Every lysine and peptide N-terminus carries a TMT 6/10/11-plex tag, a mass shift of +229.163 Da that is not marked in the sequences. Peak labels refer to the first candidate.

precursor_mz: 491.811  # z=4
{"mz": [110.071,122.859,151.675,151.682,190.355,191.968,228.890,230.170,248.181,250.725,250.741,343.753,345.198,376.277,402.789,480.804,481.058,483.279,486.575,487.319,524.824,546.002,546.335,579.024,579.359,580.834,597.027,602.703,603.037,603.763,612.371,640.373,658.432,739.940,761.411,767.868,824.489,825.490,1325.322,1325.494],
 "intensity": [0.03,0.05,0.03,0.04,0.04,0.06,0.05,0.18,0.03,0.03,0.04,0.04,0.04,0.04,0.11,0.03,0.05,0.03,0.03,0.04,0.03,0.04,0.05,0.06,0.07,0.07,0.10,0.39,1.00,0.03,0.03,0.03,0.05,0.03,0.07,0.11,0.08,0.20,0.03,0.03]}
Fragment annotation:
* 230.170 = cleaved tag
* 402.789 = y3++
* 580.834 = b6++
* 546.335 = y8+++ isotope
* 546.002 = y8+++
* 343.753 = b2++
* 376.277 = y1
* 524.824 = y5++
Plausible peptides:
- VKTEEDKAK, probability 90%
Mods: only the fixed ones; Bonds covered: 5 of 8; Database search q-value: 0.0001; Neutral mass: 1963.215 Da; Order not shown by the fragments: T3-E4, E5-D6, K7-A8

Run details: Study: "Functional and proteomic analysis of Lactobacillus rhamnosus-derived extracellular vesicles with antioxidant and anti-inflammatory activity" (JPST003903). The origin of the sample is Lacticaseibacillus rhamnosus. The study compares the proteomes of naturally secreted extracellular vesicles (EVs) and artificially generated cell-derived vesicles (CDVs) from a water kefir isolate of Lactobacillus rhamnosus. The vesicle types were also compared in antioxidant and anti-inflammatory cell assays. Six samples were TMT 6-plex labelled and pooled into one LC-MS/MS run. The peptides result from digestion with trypsin. The fragmentation method was HCD.